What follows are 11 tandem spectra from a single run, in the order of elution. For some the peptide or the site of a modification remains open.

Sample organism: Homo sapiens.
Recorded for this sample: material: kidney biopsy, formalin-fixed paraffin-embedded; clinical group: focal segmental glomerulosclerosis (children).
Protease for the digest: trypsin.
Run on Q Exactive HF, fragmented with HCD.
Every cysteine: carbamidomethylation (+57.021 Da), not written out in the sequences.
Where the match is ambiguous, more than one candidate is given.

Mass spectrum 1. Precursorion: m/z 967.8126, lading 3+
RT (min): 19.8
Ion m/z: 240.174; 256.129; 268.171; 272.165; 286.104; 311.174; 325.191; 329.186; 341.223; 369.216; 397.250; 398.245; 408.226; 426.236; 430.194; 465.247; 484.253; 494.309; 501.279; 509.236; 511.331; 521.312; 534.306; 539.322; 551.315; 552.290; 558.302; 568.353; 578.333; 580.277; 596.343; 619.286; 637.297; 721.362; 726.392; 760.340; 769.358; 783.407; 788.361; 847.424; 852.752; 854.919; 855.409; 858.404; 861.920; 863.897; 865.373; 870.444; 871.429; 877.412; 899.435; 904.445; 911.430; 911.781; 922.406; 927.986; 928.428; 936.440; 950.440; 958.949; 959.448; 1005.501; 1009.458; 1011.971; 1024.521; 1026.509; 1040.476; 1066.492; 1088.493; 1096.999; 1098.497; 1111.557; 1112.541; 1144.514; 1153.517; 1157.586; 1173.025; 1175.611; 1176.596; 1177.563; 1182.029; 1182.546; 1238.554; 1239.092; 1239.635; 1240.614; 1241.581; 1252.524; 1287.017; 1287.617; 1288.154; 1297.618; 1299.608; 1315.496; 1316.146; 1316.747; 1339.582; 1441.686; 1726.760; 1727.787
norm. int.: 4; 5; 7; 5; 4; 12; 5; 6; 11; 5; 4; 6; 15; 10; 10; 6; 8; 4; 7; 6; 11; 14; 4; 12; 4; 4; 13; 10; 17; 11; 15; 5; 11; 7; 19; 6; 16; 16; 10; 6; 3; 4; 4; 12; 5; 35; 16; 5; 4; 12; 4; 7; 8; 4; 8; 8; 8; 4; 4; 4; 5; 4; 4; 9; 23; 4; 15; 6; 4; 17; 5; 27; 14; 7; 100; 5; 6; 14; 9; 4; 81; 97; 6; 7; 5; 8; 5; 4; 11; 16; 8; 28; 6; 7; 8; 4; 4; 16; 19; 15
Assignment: no reliable match

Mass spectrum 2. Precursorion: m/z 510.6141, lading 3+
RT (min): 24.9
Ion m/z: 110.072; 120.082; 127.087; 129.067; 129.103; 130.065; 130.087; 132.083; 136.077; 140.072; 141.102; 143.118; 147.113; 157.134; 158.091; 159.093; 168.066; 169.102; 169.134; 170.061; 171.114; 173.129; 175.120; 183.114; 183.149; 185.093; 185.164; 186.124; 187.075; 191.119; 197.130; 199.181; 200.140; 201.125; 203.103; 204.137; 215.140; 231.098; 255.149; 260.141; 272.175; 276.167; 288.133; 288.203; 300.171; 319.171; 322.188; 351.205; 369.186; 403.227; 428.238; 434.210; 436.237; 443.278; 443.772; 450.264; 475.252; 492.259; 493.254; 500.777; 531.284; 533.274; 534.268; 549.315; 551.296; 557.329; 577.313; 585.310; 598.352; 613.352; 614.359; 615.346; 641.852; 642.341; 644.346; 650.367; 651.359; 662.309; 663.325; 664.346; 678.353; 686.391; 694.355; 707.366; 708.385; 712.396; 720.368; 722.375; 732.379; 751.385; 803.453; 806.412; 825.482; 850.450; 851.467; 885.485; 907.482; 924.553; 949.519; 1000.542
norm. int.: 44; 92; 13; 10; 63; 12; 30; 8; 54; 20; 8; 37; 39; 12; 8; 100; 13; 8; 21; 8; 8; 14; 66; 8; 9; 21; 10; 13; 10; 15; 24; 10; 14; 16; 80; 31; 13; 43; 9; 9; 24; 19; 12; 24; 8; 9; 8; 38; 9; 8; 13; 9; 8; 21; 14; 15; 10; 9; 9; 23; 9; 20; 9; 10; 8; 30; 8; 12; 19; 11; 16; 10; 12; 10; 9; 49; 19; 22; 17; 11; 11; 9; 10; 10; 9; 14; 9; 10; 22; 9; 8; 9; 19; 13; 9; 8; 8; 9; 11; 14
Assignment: not identified

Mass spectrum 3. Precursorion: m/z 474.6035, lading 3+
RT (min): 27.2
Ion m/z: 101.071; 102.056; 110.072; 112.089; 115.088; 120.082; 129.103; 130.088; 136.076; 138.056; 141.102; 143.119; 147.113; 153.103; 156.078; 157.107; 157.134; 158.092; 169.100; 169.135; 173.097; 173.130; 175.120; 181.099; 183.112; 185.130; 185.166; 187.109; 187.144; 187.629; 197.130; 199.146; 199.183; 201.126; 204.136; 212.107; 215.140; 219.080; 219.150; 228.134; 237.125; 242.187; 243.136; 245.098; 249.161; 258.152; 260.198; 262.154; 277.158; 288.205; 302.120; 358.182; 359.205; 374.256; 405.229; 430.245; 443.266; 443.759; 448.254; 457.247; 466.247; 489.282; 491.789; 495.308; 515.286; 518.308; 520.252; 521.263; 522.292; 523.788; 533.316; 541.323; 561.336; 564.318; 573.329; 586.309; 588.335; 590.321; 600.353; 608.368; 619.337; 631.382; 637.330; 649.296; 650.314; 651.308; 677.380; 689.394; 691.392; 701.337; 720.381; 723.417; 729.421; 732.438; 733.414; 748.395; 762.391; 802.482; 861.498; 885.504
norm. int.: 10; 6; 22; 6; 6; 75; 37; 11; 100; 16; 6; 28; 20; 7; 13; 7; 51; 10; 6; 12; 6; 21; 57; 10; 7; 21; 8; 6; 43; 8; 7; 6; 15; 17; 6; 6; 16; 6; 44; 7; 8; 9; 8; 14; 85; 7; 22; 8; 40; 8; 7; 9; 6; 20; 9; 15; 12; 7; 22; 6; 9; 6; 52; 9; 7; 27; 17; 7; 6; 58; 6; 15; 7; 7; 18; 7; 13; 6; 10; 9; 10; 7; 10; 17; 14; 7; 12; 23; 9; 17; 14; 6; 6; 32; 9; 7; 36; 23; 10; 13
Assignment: YIVPM[+15.9949]LTVDGK[+14.0157]R
Conf.: moderate, 75%
Also possible: YIVP[+15.9949]MLTVDGK[+14.0157]R - very low, 15%
Localization is not certain.
Assigned peaks (best match): 112.089 Imm-R-NH3, 136.076 Imm-Y, 157.107 y(1)-H2O, 158.092 y(1)-NH3, 175.120 y(1), 187.629 y(3) 2+, 249.161 a(2), 277.158 b(2), 358.182 int. PM[+15.9949]L, 374.256 y(3), 457.247 int. IVPM[+15.9949], 466.247 y(8)-H2O 2+, 489.282 y(4), 491.789 y(9)-CH4SO 2+, 515.286 y(9)-NH3 2+, 523.788 y(9) 2+, 541.323 y(10)-CH4SO 2+, 564.318 y(10)-H2O 2+, 573.329 y(10) 2+, 588.335 y(5), 689.394 y(6), 802.482 y(7)

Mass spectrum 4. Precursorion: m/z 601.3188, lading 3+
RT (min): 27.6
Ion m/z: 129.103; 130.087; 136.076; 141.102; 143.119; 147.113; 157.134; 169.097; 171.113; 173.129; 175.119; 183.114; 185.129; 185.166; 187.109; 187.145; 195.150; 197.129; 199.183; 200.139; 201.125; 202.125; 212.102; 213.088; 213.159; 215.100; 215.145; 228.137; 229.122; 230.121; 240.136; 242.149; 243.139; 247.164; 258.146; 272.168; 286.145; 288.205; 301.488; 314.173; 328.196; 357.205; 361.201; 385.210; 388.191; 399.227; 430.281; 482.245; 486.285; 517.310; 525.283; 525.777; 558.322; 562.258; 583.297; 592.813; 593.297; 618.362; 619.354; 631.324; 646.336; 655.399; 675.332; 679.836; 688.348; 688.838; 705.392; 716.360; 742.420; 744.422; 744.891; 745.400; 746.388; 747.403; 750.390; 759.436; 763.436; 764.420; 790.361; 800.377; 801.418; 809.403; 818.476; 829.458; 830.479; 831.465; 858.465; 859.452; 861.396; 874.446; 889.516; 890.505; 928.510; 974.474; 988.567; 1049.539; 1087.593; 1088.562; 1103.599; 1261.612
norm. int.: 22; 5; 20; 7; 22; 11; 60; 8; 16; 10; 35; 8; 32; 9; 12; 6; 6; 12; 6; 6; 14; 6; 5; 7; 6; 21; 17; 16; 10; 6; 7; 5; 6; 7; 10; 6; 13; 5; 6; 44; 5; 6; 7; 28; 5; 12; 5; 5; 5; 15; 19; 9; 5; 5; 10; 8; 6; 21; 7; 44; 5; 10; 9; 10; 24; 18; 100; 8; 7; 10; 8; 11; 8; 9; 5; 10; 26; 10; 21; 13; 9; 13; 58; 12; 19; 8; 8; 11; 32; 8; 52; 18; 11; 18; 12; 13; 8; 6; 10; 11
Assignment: AIEINPDSAQPYK[+14.0157]WR
Conf.: high, 90%
Assigned peaks: 136.076 Imm-Y, 157.134 a(2), 175.119 y(1), 185.129 b(2), 314.173 b(3), 361.201 y(2), 486.285 y(3)-NH3, 525.283 y(8) 2+, 631.324 y(10) 2+, 679.836 y(11)-NH3 2+, 688.348 y(11) 2+, 744.891 y(12) 2+, 746.388 y(5)-NH3, 763.436 y(5), 809.403 y(13) 2+, 874.446 y(6)-NH3, 1049.539 y(8), 1261.612 y(10)

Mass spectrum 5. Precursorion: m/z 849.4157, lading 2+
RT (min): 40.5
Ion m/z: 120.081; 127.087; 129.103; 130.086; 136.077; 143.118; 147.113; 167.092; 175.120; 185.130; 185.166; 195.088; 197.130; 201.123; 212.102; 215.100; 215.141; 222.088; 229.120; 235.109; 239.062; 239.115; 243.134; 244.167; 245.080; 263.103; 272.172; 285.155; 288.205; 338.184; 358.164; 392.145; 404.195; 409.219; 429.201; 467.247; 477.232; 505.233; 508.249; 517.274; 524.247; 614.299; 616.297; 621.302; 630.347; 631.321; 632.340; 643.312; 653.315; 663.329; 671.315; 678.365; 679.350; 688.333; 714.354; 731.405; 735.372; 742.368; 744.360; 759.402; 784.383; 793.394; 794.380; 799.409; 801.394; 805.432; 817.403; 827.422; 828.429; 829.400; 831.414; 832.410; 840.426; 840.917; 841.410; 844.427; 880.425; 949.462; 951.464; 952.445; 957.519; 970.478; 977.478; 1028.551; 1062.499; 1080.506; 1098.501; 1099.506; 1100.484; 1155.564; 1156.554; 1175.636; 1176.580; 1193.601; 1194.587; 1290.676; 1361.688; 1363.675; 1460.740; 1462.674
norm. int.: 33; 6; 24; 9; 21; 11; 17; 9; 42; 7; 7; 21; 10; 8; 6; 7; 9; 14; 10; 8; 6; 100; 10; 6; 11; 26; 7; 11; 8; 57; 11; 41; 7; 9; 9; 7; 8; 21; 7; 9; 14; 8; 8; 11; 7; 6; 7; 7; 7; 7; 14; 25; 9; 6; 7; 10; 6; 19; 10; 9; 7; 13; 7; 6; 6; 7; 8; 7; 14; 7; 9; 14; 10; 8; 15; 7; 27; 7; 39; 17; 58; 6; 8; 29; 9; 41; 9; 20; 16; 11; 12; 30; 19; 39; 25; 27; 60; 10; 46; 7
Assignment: FDEILEASDGIM[+31.9898]VAR
Conf.: high, 85%
Assigned peaks: 120.081 Imm-F, 175.120 y(1), 235.109 a(2), 263.103 b(2), 358.164 int. DEI, 392.145 b(3), 505.233 b(4), 678.365 y(6), 793.394 y(7), 880.425 y(8), 951.464 y(9), 1062.499 y(10)-H2O, 1080.506 y(10), 1176.580 y(11)-NH3, 1193.601 y(11)

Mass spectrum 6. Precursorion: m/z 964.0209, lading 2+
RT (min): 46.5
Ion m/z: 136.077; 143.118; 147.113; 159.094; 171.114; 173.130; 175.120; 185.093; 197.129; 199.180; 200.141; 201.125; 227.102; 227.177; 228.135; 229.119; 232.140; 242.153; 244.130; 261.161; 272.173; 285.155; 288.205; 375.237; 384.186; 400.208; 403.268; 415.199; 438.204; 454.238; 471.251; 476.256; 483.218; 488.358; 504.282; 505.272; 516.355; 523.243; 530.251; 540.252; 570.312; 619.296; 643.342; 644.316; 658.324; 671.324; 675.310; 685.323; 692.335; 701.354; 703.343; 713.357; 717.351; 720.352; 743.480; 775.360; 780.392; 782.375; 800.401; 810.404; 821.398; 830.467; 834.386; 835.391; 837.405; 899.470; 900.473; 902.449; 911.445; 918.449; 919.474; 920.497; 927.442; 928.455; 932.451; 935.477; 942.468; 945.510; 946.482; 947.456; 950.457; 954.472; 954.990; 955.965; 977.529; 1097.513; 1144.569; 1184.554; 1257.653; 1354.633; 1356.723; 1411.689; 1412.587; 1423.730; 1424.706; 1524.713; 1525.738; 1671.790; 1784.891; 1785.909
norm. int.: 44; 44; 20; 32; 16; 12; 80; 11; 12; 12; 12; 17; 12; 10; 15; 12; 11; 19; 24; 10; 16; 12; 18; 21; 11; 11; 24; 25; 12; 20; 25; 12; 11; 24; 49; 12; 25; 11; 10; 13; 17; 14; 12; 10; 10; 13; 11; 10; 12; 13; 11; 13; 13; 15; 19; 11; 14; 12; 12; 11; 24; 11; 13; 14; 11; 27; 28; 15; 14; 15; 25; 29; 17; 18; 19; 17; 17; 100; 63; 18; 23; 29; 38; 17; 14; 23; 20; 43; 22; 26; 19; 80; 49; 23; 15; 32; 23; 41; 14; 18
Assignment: none found

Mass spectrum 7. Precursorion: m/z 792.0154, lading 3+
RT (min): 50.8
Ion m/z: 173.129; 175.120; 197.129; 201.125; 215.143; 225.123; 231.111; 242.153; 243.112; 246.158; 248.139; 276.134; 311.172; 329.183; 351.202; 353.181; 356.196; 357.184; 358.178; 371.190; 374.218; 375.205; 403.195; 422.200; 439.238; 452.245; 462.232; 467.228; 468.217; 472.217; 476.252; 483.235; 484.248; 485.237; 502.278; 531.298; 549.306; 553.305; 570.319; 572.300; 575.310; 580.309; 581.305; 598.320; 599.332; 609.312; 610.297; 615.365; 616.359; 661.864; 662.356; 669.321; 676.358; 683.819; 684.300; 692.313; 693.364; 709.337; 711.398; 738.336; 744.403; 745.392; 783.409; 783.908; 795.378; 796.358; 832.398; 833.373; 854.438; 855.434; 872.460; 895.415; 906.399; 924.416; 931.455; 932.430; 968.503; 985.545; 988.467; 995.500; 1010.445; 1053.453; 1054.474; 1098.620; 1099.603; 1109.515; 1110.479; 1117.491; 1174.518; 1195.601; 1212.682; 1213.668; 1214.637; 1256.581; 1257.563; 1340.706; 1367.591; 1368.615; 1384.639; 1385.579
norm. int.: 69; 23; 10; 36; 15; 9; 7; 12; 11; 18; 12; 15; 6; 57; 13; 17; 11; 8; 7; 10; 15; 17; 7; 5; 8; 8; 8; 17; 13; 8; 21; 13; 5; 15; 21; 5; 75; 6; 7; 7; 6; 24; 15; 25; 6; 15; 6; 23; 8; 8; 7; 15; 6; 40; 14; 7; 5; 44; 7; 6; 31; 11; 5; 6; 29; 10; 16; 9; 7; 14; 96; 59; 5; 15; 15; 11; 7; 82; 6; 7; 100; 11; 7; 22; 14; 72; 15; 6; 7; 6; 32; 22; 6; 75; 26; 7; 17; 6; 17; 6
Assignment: [+27.9949]-AFVHWYVGEGM[+15.9949]EEGEFSEAR
Conf.: very low, 35%
Assigned peaks: 175.120 y(1), 246.158 y(2), 357.184 y(3)-H2O, 358.178 y(3)-NH3, 375.205 y(3), 462.232 y(4), 483.235 b(4), 669.321 b(5), 738.336 y(6), 795.378 y(7), 906.399 y(8)-H2O, 924.416 y(8), 931.455 b(7), 988.467 b(8), 1053.453 y(9), 1117.491 b(9), 1174.518 b(10)

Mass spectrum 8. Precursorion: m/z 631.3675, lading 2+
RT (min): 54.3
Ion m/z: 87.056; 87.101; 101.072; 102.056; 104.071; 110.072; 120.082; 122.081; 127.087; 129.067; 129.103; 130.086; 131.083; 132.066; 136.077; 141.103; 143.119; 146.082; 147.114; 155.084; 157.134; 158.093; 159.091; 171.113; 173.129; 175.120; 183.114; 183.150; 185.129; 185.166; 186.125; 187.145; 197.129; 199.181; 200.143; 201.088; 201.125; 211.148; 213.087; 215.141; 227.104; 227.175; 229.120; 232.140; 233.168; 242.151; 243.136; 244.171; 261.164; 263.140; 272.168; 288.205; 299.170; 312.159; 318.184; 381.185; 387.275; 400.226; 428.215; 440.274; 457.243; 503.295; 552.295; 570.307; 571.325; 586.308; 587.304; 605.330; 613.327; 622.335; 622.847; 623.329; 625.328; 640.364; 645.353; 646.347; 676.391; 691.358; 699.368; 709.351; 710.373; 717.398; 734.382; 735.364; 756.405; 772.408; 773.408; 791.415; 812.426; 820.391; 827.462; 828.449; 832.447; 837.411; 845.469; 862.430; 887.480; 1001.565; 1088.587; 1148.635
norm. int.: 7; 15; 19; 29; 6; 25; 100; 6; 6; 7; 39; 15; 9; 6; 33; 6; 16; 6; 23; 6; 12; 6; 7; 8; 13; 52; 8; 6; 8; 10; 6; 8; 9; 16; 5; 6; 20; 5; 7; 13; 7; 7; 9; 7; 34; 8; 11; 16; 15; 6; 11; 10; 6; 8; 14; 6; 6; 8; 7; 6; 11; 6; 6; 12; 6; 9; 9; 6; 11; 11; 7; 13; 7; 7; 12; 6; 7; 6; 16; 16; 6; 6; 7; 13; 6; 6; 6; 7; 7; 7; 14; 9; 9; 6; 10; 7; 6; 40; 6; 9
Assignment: IFGVT[+27.9949]TLDIVR
Conf.: low, 45%
Also possible: IFGVTT[+27.9949]LDIVR - low, 45%
Localization is not certain.
Assigned peaks (best match): 120.082 Imm-F, 158.093 y(1)-NH3, 175.120 y(1), 233.168 a(2), 261.164 b(2), 318.184 b(3), 387.275 y(3), 622.847 prec-NH3 2+, 827.462 y(7)-H2O, 828.449 y(7)-NH3, 845.469 y(7), 1001.565 y(9), 1148.635 y(10)

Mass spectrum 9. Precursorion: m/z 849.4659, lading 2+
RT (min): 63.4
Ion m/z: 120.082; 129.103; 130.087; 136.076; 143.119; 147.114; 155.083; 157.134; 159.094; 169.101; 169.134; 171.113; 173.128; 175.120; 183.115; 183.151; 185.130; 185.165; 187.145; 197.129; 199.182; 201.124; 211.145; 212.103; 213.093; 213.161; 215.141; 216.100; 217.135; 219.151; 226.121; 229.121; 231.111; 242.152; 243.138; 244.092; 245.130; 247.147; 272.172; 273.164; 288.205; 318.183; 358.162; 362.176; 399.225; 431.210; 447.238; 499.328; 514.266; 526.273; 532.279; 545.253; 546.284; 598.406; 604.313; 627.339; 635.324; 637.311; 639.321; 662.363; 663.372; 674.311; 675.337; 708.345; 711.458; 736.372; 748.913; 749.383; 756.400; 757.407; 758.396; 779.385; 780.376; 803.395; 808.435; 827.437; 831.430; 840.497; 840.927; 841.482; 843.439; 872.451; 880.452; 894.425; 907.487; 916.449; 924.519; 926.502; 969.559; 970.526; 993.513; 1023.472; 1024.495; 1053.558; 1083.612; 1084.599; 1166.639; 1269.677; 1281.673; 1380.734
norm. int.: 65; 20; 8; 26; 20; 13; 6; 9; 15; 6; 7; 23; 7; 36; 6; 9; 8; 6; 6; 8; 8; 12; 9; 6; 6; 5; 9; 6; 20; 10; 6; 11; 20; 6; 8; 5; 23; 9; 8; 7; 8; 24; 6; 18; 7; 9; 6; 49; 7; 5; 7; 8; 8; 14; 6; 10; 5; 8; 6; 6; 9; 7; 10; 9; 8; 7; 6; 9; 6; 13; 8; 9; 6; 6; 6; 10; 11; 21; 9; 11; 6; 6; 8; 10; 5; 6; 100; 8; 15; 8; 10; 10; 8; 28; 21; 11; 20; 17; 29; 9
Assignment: AVFVDLEPTVID[-18.0106]EIR
Conf.: moderate, 65%
Also possible: AVFVDLEPTVIDE[-18.0106]IR - very low, 20%
Localization is not certain.
Assigned peaks (best match): 120.082 Imm-F, 143.119 a(2), 171.113 b(2), 175.120 y(1), 288.205 y(2), 318.183 b(3), 358.162 int. DLE, 514.266 y(4), 532.279 b(5), 627.339 y(5), 756.400 b(7)-H2O, 907.487 y(8)-NH3, 924.519 y(8), 1053.558 y(9), 1166.639 y(10), 1281.673 b(12), 1380.734 y(12)

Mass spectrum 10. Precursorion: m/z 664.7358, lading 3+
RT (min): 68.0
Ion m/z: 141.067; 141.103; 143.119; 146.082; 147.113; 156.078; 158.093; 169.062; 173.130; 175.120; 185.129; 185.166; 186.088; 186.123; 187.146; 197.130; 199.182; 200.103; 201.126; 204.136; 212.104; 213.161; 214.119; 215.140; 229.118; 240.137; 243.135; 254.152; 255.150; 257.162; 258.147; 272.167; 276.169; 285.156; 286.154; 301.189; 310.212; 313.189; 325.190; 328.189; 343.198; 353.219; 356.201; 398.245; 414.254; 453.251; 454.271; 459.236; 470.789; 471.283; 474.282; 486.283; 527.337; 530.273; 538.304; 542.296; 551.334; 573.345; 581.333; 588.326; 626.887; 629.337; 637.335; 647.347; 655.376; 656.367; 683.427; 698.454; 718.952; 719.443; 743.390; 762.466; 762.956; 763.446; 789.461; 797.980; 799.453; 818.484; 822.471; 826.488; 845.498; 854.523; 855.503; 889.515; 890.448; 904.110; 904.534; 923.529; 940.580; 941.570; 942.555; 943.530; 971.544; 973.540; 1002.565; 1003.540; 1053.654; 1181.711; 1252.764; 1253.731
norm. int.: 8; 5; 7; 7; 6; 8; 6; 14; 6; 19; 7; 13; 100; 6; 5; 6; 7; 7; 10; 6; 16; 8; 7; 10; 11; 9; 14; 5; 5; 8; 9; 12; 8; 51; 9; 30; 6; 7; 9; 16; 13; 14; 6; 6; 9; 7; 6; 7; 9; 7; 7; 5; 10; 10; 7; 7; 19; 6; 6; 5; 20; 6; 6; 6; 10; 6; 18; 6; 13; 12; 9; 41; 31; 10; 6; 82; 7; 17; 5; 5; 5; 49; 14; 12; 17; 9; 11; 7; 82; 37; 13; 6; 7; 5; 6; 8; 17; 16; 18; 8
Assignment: ANVIASALAQIPQK[+14.0157]VLWR
Conf.: high, 85%
Assigned peaks: 158.093 a(2), 169.062 b(2)-NH3, 175.120 y(1), 185.129 int. IA, 185.166 int. VI-CO, 186.088 b(2), 200.103 int. AQ, 213.161 int. VI, 214.119 int. NV, 257.162 a(3), 285.156 b(3), 313.189 int. LAQ, 343.198 int. IASA, 398.245 b(4), 470.789 y(7) 2+, 474.282 y(3), 527.337 y(8) 2+, 538.304 b(6)-H2O, 573.345 y(4), 626.887 y(10) 2+, 683.427 y(11) 2+, 718.952 y(12) 2+, 762.466 y(13) 2+, 789.461 y(14)-NH3 2+, 797.980 y(14) 2+, 826.488 y(6)-NH3, 845.498 y(15)-H2O 2+, 854.523 y(15) 2+, 923.529 y(7)-NH3, 940.580 y(7), 1053.654 y(8), 1181.711 y(9), 1252.764 y(10)

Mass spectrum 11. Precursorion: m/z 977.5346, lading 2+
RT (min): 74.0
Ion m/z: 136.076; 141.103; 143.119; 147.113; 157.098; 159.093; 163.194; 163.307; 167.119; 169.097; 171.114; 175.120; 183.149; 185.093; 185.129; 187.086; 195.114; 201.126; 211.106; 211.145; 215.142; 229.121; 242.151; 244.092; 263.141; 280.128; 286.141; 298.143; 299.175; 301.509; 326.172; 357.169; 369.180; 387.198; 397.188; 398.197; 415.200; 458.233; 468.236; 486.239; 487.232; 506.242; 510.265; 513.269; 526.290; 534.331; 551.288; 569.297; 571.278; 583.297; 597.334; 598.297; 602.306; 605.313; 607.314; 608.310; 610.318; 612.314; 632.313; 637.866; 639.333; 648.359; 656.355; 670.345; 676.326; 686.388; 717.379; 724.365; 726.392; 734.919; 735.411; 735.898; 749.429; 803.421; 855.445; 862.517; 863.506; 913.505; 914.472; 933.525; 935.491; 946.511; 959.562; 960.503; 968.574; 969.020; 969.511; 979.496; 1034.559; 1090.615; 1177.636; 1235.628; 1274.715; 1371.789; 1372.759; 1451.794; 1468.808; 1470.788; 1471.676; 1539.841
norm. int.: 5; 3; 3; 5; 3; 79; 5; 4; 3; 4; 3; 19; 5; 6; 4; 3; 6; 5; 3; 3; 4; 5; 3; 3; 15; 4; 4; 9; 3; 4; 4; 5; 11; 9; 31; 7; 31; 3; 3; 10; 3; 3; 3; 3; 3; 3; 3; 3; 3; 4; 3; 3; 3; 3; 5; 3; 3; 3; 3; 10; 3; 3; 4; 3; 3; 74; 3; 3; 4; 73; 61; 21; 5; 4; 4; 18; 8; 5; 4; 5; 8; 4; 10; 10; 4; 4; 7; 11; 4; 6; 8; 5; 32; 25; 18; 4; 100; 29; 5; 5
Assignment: [+27.9949]-VTWAPPPSIDLTNFLVR
Conf.: high, 85%
Assigned peaks: 141.103 int. AP-CO, 157.098 int. PS-CO, 159.093 Imm-W, 167.119 int. PP-CO, 169.097 int. AP, 175.120 y(1), 185.093 int. PS, 195.114 int. PP, 201.126 a(2), 211.106 b(2)-H2O, 215.142 int. LT, 229.121 b(2), 387.198 a(3), 397.188 b(3)-H2O, 415.200 b(3), 486.239 b(4), 526.290 int. PSIDL, 534.331 y(4), 583.297 b(5), 607.314 int. PPPSID, 637.866 y(11) 2+, 686.388 y(12) 2+, 726.392 y(13)-NH3 2+, 734.919 y(13) 2+, 749.429 y(6), 862.517 y(7), 960.503 y(8)-NH3, 969.020 prec-NH3 2+, 1090.615 y(9), 1177.636 y(10), 1274.715 y(11), 1371.789 y(12), 1451.794 y(13)-NH3, 1468.808 y(13), 1539.841 y(14)